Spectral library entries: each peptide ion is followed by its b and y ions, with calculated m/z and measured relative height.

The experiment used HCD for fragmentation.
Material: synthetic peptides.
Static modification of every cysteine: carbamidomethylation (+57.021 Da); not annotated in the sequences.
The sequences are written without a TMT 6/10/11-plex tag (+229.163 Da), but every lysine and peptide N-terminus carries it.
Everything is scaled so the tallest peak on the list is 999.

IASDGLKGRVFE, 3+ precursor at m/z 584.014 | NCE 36
Mz=148.060 rel_int=30 annotation=y1+ / Mz=295.129 rel_int=80 annotation=y2+ / Mz=343.254 rel_int=100 annotation=b1+ / Mz=414.291 rel_int=40 annotation=b2+ / Mz=482.793 rel_int=10 annotation=y6++ / Mz=501.323 rel_int=20 annotation=b3+ / Mz=567.845 rel_int=999 annotation=y8++ / Mz=572.361 rel_int=110 annotation=b7++ / Mz=600.871 rel_int=30 annotation=b8++ / Mz=607.320 rel_int=20 annotation=y5+
Mz=616.350 rel_int=390 annotation=b4+ / Mz=625.359 rel_int=20 annotation=y9++ / Mz=668.875 rel_int=20 annotation=y10++ / Mz=673.372 rel_int=40 annotation=b5+ / Mz=704.393 rel_int=90 annotation=y11++

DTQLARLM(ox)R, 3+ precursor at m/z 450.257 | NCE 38
Mz=175.119 rel_int=843 annotation=y1+ / Mz=322.154 rel_int=31 annotation=y2+ / Mz=331.692 rel_int=16 annotation=y5++ / Mz=345.197 rel_int=702 annotation=b1+ / Mz=388.234 rel_int=16 annotation=y6++ / Mz=435.238 rel_int=94 annotation=y3+ / Mz=446.245 rel_int=578 annotation=b2+ / Mz=452.263 rel_int=31 annotation=y7++ / Mz=457.766 rel_int=624 annotation=b6++ / Mz=502.787 rel_int=94 annotation=y8++
Mz=514.309 rel_int=140 annotation=b7++ / Mz=574.303 rel_int=999 annotation=b3+ / Mz=587.826 rel_int=47 annotation=b8++ / Mz=687.387 rel_int=187 annotation=b4+ / Mz=758.425 rel_int=140 annotation=b5+ / Mz=775.461 rel_int=62 annotation=y6+

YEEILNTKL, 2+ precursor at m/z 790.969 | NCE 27
Mz=393.234 rel_int=400 annotation=b1+ / Mz=489.360 rel_int=180 annotation=y2+ / Mz=522.276 rel_int=450 annotation=b2+ / Mz=590.407 rel_int=160 annotation=y3+ / Mz=651.319 rel_int=440 annotation=b3+ / Mz=704.450 rel_int=330 annotation=y4+ / Mz=725.421 rel_int=999 annotation=b8++ / Mz=764.403 rel_int=400 annotation=b4+ / Mz=817.534 rel_int=460 annotation=y5+ / Mz=877.487 rel_int=330 annotation=b5+
Mz=930.619 rel_int=210 annotation=y6+ / Mz=991.530 rel_int=100 annotation=b6+ / Mz=1059.661 rel_int=160 annotation=y7+ / Mz=1092.578 rel_int=90 annotation=b7+ / Mz=1188.704 rel_int=160 annotation=y8+

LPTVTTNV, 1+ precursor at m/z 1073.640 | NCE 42
Mz=232.129 rel_int=60 annotation=y2+ / Mz=333.177 rel_int=10 annotation=y3+ / Mz=343.254 rel_int=999 annotation=b1+ / Mz=440.307 rel_int=120 annotation=b2+ / Mz=541.355 rel_int=230 annotation=b3+ / Mz=640.423 rel_int=60 annotation=b4+ / Mz=741.471 rel_int=20 annotation=b5+

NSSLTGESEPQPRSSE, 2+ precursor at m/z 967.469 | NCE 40
Mz=148.060 rel_int=30 annotation=y1+ / Mz=235.092 rel_int=20 annotation=y2+ / Mz=322.124 rel_int=20 annotation=y3+ / Mz=344.213 rel_int=500 annotation=b1+ / Mz=431.245 rel_int=280 annotation=b2+ / Mz=478.226 rel_int=20 annotation=y4+ / Mz=518.277 rel_int=519 annotation=b3+ / Mz=575.278 rel_int=390 annotation=y5+ / Mz=631.361 rel_int=330 annotation=b4+ / Mz=703.337 rel_int=10 annotation=y6+
Mz=732.409 rel_int=250 annotation=b5+ / Mz=789.430 rel_int=150 annotation=b6+ / Mz=800.390 rel_int=999 annotation=y7+ / Mz=806.910 rel_int=40 annotation=b13++ / Mz=850.426 rel_int=20 annotation=b14++ / Mz=893.942 rel_int=30 annotation=b15++ / Mz=918.473 rel_int=270 annotation=b7+ / Mz=929.432 rel_int=50 annotation=y8+ / Mz=1005.505 rel_int=150 annotation=b8+ / Mz=1016.464 rel_int=230 annotation=y9+
Mz=1134.548 rel_int=260 annotation=b9+ / Mz=1145.507 rel_int=30 annotation=y10+ / Mz=1202.528 rel_int=130 annotation=y11+ / Mz=1231.600 rel_int=20 annotation=b10+ / Mz=1303.576 rel_int=90 annotation=y12+ / Mz=1359.659 rel_int=40 annotation=b11+ / Mz=1416.660 rel_int=40 annotation=y13+ / Mz=1503.692 rel_int=20 annotation=y14+ / Mz=1590.724 rel_int=30 annotation=y15+

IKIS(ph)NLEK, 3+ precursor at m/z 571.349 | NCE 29
Mz=343.254 rel_int=759 annotation=b1+ / Mz=350.760 rel_int=669 annotation=b2++ / Mz=376.276 rel_int=999 annotation=y1+ / Mz=407.302 rel_int=569 annotation=b3++ / Mz=505.318 rel_int=619 annotation=y2+ / Mz=547.822 rel_int=220 annotation=b5++ / Mz=604.364 rel_int=280 annotation=b6++ / Mz=618.402 rel_int=340 annotation=y3+ / Mz=668.886 rel_int=290 annotation=b7++ / Mz=732.445 rel_int=699 annotation=y4+

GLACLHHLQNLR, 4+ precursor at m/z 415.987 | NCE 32
Mz=175.119 rel_int=240 annotation=y1+ / Mz=287.192 rel_int=450 annotation=b1+ / Mz=288.203 rel_int=120 annotation=y2+ / Mz=306.507 rel_int=30 annotation=y7+++ / Mz=322.198 rel_int=10 annotation=y5++ / Mz=340.187 rel_int=20 annotation=b7+++ / Mz=390.727 rel_int=340 annotation=y6++ / Mz=397.545 rel_int=70 annotation=y9+++ / Mz=400.276 rel_int=999 annotation=b2+ / Mz=402.246 rel_int=330 annotation=y3+
Mz=420.568 rel_int=20 annotation=b9+++ / Mz=441.247 rel_int=140 annotation=b6++ / Mz=459.257 rel_int=509 annotation=y7++ / Mz=471.313 rel_int=659 annotation=b3+ / Mz=496.277 rel_int=70 annotation=b11+++ / Mz=509.776 rel_int=220 annotation=b7++ / Mz=515.799 rel_int=130 annotation=y8++ / Mz=530.305 rel_int=330 annotation=y4+ / Mz=566.318 rel_int=80 annotation=b8++ / Mz=595.814 rel_int=190 annotation=y9++
Mz=630.348 rel_int=30 annotation=b9++ / Mz=631.344 rel_int=310 annotation=b4+ / Mz=643.389 rel_int=430 annotation=y5+ / Mz=687.369 rel_int=10 annotation=b10++ / Mz=744.428 rel_int=160 annotation=b5+ / Mz=780.448 rel_int=509 annotation=y6+ / Mz=881.486 rel_int=200 annotation=b6+ / Mz=917.506 rel_int=70 annotation=y7+

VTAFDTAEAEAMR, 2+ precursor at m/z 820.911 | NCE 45
Mz=175.119 rel_int=999 annotation=y1+ / Mz=306.159 rel_int=100 annotation=y2+ / Mz=329.239 rel_int=629 annotation=b1+ / Mz=377.197 rel_int=490 annotation=y3+ / Mz=430.286 rel_int=430 annotation=b2+ / Mz=501.323 rel_int=400 annotation=b3+ / Mz=506.239 rel_int=70 annotation=y4+ / Mz=577.276 rel_int=350 annotation=y5+ / Mz=648.392 rel_int=230 annotation=b4+ / Mz=706.319 rel_int=40 annotation=y6+
Mz=763.419 rel_int=509 annotation=b5+ / Mz=777.356 rel_int=60 annotation=y7+ / Mz=864.466 rel_int=180 annotation=b6+ / Mz=878.404 rel_int=350 annotation=y8+ / Mz=935.504 rel_int=90 annotation=b7+ / Mz=993.431 rel_int=40 annotation=y9+ / Mz=1064.546 rel_int=60 annotation=b8+

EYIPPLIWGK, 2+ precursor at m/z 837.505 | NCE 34
Mz=359.213 rel_int=190 annotation=b1+ / Mz=376.276 rel_int=70 annotation=y1+ / Mz=433.297 rel_int=160 annotation=y2+ / Mz=471.802 rel_int=10 annotation=y6++ / Mz=520.329 rel_int=280 annotation=y7++ / Mz=522.276 rel_int=589 annotation=b2+ / Mz=619.377 rel_int=230 annotation=y3+ / Mz=635.360 rel_int=869 annotation=b3+ / Mz=732.461 rel_int=100 annotation=y4+ / Mz=829.466 rel_int=10 annotation=b5+
Mz=845.545 rel_int=30 annotation=y5+ / Mz=942.597 rel_int=140 annotation=y6+ / Mz=1039.650 rel_int=999 annotation=y7+ / Mz=1055.634 rel_int=50 annotation=b7+ / Mz=1152.734 rel_int=50 annotation=y8+ / Mz=1241.713 rel_int=20 annotation=b8+ / Mz=1315.798 rel_int=40 annotation=y9+

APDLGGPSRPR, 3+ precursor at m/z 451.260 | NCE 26
Mz=175.119 rel_int=20 annotation=y1+ / Mz=272.172 rel_int=30 annotation=y2+ / Mz=301.207 rel_int=40 annotation=b1+ / Mz=306.682 rel_int=30 annotation=y5++ / Mz=335.193 rel_int=30 annotation=y6++ / Mz=363.704 rel_int=30 annotation=y7++ / Mz=420.246 rel_int=999 annotation=y8++ / Mz=513.287 rel_int=529 annotation=b3+ / Mz=526.286 rel_int=60 annotation=y10++ / Mz=540.804 rel_int=30 annotation=b9++
Mz=612.358 rel_int=10 annotation=y5+ / Mz=626.371 rel_int=20 annotation=b4+ / Mz=683.393 rel_int=40 annotation=b5+ / Mz=726.401 rel_int=10 annotation=y7+ / Mz=740.414 rel_int=40 annotation=b6+

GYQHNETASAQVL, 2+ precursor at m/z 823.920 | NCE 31
Mz=132.102 rel_int=50 annotation=y1+ / Mz=231.170 rel_int=60 annotation=y2+ / Mz=359.229 rel_int=20 annotation=y3+ / Mz=450.255 rel_int=40 annotation=b2+ / Mz=479.733 rel_int=370 annotation=b6++ / Mz=530.256 rel_int=410 annotation=b7++ / Mz=565.775 rel_int=539 annotation=b8++ / Mz=578.314 rel_int=120 annotation=b3+ / Mz=609.291 rel_int=500 annotation=b9++ / Mz=644.810 rel_int=360 annotation=b10++
Mz=708.839 rel_int=999 annotation=b11++ / Mz=715.372 rel_int=170 annotation=b4+ / Mz=758.373 rel_int=160 annotation=b12++ / Mz=829.415 rel_int=80 annotation=b5+ / Mz=958.458 rel_int=160 annotation=b6+ / Mz=1059.506 rel_int=90 annotation=b7+ / Mz=1130.543 rel_int=80 annotation=b8+ / Mz=1217.575 rel_int=70 annotation=b9+ / Mz=1288.612 rel_int=90 annotation=b10+ / Mz=1416.671 rel_int=30 annotation=b11+

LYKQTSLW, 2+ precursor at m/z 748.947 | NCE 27
Mz=205.097 rel_int=20 annotation=y1+ / Mz=318.181 rel_int=30 annotation=y2+ / Mz=343.254 rel_int=130 annotation=b1+ / Mz=496.321 rel_int=90 annotation=b4++ / Mz=506.318 rel_int=40 annotation=b2+ / Mz=546.845 rel_int=170 annotation=b5++ / Mz=590.361 rel_int=509 annotation=b6++ / Mz=646.903 rel_int=999 annotation=b7++ / Mz=863.576 rel_int=40 annotation=b3+ / Mz=991.577 rel_int=70 annotation=y6+
Mz=1092.682 rel_int=20 annotation=b5+ / Mz=1154.641 rel_int=140 annotation=y7+ / Mz=1179.714 rel_int=20 annotation=b6+